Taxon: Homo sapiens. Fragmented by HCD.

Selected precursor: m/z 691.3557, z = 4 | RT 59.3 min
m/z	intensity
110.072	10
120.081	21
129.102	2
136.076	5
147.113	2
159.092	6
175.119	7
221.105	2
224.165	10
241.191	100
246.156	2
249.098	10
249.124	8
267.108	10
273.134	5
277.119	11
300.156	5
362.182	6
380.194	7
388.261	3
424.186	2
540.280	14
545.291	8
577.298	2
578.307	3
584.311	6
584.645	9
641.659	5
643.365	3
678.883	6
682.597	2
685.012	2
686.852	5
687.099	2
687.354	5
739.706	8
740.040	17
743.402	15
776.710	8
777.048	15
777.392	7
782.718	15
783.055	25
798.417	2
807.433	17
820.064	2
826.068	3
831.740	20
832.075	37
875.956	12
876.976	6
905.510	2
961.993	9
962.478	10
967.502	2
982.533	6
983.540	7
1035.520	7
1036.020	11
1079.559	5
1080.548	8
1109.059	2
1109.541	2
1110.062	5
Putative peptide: [Acetyl]-KVFEFFGDHQEAFRPGAIVSPWR, probability 95%
Elemental formula: C131H184N34O33; Theoretical neutral mass: 2761.3765 Da; Error: +6.2 ppm; Cleavages seen: 13 of 22; From protein: Natural cytotoxicity triggering receptor 3 ligand 1 (NCR3LG1, Q68D85); Observed mass: 2761.394 Da
Annotated peaks:
110.072	immonium H
120.081	immonium F
159.092	immonium W
175.119	y1
424.186	int FEF
545.291	y4
584.311	y15^3+
584.645	y15^3+ M+1
641.659	y17^3+
643.365	y11^2+
678.883	y12^2+
686.852	precursor-18^4+
687.099	precursor-17^4+
687.354	precursor-17^4+ M+1
739.706	y19^3+
740.040	b19^3+
743.402	y13^2+
782.718	y20^3+
783.055	y20^3+ M+1
798.417	y14-18^2+
807.433	y14^2+
831.740	y21^3+
832.075	y21^3+ M+1
875.956	y15^2+
961.993	y17^2+
982.533	y9
983.540	y9 M+1
1035.520	y18^2+
1036.020	y18^2+ M+1
1109.059	y19^2+
1109.541	b19^2+